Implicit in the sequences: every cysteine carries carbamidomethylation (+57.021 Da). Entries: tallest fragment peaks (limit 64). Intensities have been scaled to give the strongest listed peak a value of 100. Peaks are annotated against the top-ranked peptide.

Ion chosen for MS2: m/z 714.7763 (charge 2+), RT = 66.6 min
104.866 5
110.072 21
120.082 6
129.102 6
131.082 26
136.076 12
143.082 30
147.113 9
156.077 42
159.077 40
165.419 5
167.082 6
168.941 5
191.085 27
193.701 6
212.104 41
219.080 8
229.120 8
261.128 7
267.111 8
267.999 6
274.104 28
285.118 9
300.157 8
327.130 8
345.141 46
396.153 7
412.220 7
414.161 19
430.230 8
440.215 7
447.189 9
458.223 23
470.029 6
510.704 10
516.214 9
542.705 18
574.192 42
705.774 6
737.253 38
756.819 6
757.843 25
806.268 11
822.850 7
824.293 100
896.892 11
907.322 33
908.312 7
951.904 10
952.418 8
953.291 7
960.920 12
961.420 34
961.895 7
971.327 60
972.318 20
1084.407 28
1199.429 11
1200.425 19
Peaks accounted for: y_1 (156.077), y_2 (285.118), y_3 (414.161), y_4 (574.192), y_5 (737.253), y_6 (824.293), y_7 (971.327), y_8 (1084.407), y_8^2+ (542.705), y_9 (1199.429), b_2 (159.077), b_4 (345.141), b_5 (458.223), y_2-H2O (267.111), y_3-H2O (396.153), y_6-H2O (806.268), y_7-CH4SO (907.322), y_8-CH4SO^2+ (510.704), b_3-H2O (212.104), b_4-H2O (327.130), b_5-H2O (440.215), a_2 (131.082), a_5 (430.230), precursor-H2O^2+ (705.774), internal DL (229.120), internal LM[+15.9949] (261.128), internal SAD (274.104), internal ADL (300.157), internal ADLM[+15.9949] (447.189), imm H (110.072), imm Y (136.076)
Call: ASADLM[+15.9949]SYCEEH
Certainty: very strong
PTMs: oxidation on M6
Formula: C57H85N15O24S2
Matched intensity: 70%
Cleavages seen: 10 of 11
Observed mass: 1427.538 Da

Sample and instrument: Organism(s): Homo sapiens. Sample conditions: material: colorectal tissue, microdissected cells (FFPE); clinical group: adenoma. Frag. method: HCD.